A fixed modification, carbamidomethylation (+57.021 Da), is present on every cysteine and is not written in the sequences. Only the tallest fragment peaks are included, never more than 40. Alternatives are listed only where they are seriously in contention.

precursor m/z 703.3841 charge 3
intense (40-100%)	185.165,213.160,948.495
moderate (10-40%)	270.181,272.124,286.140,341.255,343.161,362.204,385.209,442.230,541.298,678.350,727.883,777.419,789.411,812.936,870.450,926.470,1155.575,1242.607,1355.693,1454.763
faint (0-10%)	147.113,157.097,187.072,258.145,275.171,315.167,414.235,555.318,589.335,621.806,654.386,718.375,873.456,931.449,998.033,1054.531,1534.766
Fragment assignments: y1 +K at 147.113, y2 +Q at 275.171, y3 +S at 362.204, y5 +NI at 589.335, y6 +E at 718.375, y7 +A at 789.411, y8 +H at 926.470, y9 +Q at 1054.531, y10 +T at 1155.575, y11 +S at 1242.607, y11++ at 621.806, y12 +L at 1355.693, y12++ at 678.350, y13 +V at 1454.763, y13++ at 727.883, y14++ +V at 777.419, y15++ +A at 812.936, y16++ +D at 870.450, y18++ +GV at 948.495, y19++ +V at 998.033, b2 +IV at 213.160, b3 +G at 270.181, b6 +VDA at 555.318, b7 +V at 654.386, y2-NH3 at 258.145, a2 at 185.165, internal VG at 157.097, internal DA at 187.072, internal GVD at 272.124, internal VDA at 286.140, internal NIS at 315.167, internal GVDA at 343.161, internal VDAV at 385.209
Proposed peptides:
1. IVGVDAVVLSTQHAENISQK (99%)
Chemical formula: C91H154N26O31; Mass error: +1.5 ppm; Bonds covered: 18 of 19; From protein: S-adenosylmethionine synthase (metK, Q7N119); Residues: 178-197; Taxon: Photorhabdus laumondii; Neutral mass: 2107.130 Da

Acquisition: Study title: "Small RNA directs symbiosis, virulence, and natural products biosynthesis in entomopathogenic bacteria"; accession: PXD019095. Sample: Photorhabdus laumondii. Peptides were generated by digestion with trypsin. Instrument: Q Exactive.